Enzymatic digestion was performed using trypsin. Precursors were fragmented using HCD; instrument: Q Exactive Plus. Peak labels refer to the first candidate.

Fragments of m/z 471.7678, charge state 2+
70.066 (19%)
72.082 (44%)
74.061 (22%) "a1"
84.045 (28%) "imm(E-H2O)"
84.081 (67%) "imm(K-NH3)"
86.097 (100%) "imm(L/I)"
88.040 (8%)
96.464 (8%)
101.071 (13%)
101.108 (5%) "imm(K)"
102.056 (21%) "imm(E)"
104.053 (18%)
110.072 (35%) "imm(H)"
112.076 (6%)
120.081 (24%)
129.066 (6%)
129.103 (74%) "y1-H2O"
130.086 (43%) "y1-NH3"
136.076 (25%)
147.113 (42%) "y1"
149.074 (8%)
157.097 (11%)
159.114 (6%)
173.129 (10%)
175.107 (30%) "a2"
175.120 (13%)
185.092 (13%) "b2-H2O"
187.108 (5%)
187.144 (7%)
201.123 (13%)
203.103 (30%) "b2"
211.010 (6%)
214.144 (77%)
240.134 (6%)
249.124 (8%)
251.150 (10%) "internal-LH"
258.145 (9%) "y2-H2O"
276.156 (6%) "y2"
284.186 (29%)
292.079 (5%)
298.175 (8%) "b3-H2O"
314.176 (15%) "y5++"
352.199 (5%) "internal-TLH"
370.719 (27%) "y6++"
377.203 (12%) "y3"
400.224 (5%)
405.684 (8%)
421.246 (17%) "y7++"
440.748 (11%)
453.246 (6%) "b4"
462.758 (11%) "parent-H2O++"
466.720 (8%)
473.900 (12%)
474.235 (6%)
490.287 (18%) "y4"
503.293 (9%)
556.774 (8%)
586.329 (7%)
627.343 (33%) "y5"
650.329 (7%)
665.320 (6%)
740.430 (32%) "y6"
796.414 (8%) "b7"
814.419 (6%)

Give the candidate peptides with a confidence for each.
TTLHLTEK
Estimated confidence: 99%

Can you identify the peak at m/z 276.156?
m/z 276.156, ion y2, the last 2 residues (EK), charge 1+.